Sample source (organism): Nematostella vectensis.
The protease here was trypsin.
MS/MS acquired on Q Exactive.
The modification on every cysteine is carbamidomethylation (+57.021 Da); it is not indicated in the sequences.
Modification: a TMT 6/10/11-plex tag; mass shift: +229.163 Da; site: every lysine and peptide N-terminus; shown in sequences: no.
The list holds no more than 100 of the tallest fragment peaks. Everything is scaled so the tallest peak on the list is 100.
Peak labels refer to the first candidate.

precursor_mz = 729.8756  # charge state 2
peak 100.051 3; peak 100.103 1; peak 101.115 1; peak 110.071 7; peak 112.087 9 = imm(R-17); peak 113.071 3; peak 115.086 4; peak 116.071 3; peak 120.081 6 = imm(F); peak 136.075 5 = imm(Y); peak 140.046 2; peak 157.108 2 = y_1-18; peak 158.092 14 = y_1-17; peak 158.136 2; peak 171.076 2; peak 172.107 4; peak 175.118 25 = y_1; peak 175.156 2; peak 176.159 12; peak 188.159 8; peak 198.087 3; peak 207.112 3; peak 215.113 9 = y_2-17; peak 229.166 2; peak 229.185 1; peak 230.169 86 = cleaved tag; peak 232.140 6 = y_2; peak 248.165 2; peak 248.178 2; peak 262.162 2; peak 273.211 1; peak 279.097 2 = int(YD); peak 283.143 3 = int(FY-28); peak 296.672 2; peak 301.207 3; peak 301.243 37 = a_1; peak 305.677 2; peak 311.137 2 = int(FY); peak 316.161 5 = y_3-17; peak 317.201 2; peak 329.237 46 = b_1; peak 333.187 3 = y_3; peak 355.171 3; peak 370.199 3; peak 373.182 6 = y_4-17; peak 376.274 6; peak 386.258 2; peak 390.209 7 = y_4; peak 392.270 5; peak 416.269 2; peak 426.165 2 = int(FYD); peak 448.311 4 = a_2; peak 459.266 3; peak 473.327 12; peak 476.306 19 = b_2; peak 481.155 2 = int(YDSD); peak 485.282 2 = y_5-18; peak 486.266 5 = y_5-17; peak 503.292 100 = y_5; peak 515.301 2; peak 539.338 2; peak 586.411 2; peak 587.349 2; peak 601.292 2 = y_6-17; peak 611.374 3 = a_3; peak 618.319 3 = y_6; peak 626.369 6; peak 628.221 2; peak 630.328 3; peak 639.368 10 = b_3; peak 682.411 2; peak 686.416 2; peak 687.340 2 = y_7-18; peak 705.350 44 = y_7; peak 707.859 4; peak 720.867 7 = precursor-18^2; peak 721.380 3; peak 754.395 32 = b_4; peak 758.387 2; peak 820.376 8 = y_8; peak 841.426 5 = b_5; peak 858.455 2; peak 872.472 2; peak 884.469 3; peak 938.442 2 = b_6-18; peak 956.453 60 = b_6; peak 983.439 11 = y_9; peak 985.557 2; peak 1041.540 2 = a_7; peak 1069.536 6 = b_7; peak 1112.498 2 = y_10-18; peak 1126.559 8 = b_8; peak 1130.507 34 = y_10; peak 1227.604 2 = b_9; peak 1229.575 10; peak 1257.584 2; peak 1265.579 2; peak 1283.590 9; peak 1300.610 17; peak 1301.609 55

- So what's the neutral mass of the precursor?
  1457.737 Da, which is the difference m/z − 1.00728 multiplied by 2.

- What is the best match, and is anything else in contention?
  VFYDSDLGTGR
Confidence: confident

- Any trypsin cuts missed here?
  Zero missed sites.